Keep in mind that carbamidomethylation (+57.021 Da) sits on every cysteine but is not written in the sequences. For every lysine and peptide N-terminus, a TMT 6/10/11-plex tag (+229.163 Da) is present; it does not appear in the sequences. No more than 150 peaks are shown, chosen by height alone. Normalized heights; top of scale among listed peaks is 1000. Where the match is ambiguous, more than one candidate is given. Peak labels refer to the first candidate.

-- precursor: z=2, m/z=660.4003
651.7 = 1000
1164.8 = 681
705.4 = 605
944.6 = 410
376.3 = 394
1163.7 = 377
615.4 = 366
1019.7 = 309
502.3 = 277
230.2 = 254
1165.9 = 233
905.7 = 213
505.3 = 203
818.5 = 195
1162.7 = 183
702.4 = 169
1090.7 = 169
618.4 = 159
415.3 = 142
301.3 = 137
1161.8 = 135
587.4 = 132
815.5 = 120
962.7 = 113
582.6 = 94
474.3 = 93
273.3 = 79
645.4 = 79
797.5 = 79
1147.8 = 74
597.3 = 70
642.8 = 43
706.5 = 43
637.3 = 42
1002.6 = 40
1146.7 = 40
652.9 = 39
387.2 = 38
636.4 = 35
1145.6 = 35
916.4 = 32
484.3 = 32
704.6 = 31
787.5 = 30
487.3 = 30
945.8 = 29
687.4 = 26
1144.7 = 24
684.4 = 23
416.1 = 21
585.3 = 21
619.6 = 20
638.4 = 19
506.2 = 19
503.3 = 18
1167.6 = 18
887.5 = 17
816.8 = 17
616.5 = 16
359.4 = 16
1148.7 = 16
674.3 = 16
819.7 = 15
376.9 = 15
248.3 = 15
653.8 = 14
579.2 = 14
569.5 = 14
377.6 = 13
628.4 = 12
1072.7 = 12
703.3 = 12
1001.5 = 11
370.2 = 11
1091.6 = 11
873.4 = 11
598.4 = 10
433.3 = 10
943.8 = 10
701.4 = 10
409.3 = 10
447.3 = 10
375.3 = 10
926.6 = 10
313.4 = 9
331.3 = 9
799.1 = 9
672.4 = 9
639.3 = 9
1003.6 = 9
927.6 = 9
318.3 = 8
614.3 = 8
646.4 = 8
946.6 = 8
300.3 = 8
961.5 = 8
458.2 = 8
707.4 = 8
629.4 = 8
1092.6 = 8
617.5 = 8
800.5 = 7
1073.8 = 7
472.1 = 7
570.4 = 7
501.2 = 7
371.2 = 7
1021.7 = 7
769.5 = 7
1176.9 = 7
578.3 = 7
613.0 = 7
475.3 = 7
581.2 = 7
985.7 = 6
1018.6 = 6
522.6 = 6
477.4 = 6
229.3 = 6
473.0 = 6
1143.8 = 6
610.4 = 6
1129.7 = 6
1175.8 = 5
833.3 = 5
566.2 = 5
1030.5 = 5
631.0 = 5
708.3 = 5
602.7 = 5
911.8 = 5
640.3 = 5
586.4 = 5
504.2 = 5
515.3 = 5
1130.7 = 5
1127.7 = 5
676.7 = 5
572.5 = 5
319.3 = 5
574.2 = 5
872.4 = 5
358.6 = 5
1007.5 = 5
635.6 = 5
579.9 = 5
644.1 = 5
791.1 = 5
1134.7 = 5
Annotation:
273.3	a1
301.3	b1
376.3	y1
387.2	a2
415.3	b2
416.1	b2 iso1
474.3	a3
484.3	b3-H2O
487.3	y2-H2O
502.3	b3
503.3	b3 iso1
505.3	y2
506.2	y2 iso1
597.3	b4-H2O
615.4	b4
616.5	b4 iso1
618.4	y3
619.6	y3 iso1
651.7	parent-H2O 2+
684.4	b5-H2O
687.4	y4-H2O
702.4	b5
703.3	b5 iso1
705.4	y4
706.5	y4 iso1
787.5	a6
797.5	b6-H2O
815.5	b6
818.5	y5
905.7	y6
944.6	b7
1002.6	y7-NH3
1003.6	y7-NH3 iso1
1019.7	y7
Possible peptides:
#1 ANSISLEK	99%
Modified residues: only the fixed ones
Chemical formula: C52[13C]8H104N12[15N]2O18
Calculated monoisotopic mass: 1318.7862 Da
Bond coverage: 7 of 7
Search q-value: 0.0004
Protein match: Adenylyl cyclase-associated protein (PAPYR_7821, A0ABQ8UH99)
Species: Paratrimastix pyriformis

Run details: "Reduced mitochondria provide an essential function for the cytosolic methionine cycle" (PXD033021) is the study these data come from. Sample species: Paratrimastix pyriformis. The sample: material: cells; tmt channels: differential centrifugation subcellular fractions (LOPIT). Cleavage enzyme: trypsin. Instrument = Orbitrap Fusion; fragmentation = CID. Fragment tolerance: 0.5 m/z.